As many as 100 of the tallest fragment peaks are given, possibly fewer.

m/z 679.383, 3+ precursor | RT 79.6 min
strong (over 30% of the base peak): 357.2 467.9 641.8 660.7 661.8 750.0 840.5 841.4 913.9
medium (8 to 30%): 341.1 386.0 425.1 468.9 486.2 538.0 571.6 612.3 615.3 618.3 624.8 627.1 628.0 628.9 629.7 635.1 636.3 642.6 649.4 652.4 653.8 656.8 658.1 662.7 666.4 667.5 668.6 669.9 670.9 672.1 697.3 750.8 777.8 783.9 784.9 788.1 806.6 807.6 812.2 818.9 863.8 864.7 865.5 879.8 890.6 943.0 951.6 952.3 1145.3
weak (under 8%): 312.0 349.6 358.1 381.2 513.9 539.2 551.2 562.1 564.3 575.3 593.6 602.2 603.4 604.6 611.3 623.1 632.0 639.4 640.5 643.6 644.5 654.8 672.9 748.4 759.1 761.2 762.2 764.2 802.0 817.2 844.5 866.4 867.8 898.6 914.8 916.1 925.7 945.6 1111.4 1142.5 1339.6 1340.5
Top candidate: LPVDLPLFSEIDPKDPLK (0.99)
Mods: none
Elemental formula: C96H154N20O28
Matched intensity: 31%
Bond coverage: 11 of 17
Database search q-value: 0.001
Order taken from the database: V3-D4, S9-E10, I11-D12, P13-D15, P16-L17
Ions assigned: 641.8 y17^3+ | 840.5 b15^2+ | 913.9 y16^2+ | 357.2 y3 | 750.0 y13^2+ | 467.9 y12^3+ | 697.3 y6 | 425.1 b4 | 806.6 y14^2+ | 571.6 y10^2+ | 358.1 y3 M+1 | 748.4 b7 | 945.6 b17^2+ | 925.7 y8 | 1339.6 b12 | 1340.5 b12 M+1

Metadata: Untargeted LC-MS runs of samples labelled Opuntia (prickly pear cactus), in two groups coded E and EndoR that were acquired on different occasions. Proteins were subjected to digestion with trypsin. Precursors were fragmented using CID. Fragment tolerance: 0.5 m/z.